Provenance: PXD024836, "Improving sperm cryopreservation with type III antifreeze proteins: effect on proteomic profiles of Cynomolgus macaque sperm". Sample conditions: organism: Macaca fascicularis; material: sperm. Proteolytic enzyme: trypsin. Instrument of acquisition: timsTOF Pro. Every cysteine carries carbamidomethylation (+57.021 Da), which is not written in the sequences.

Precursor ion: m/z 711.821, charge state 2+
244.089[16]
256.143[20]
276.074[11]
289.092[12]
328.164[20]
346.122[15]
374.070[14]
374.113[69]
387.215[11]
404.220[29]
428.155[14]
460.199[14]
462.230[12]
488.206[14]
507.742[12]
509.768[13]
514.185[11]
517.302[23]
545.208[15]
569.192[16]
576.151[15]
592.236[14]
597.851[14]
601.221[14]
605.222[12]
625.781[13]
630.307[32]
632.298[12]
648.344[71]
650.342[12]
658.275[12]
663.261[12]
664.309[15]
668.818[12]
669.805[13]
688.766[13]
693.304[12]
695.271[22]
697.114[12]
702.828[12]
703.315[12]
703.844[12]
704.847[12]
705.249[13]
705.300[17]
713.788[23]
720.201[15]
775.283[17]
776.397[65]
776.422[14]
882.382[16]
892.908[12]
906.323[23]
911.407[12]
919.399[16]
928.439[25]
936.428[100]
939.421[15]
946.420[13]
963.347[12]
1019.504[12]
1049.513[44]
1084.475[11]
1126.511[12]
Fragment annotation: 404.220 y3, 517.302 y4, 648.344 y5, 776.397 y6, 936.428 y7, 1049.513 y8, 374.113 b3, 775.283 b6, 906.323 b7, 919.399 y7-17, 460.199 y7-17(2+), 346.122 a3, 289.092 int. CQ
Potential peptides:
#1 DEELCQMLTQR - very likely, 90%
PTMs: only the fixed ones
Theoretical neutral mass: 1421.6279 Da
Intensity explained: 40%
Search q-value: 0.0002
Neutral mass: 1421.627 Da
Residues the ladder does not order: D1-E3, T9-R11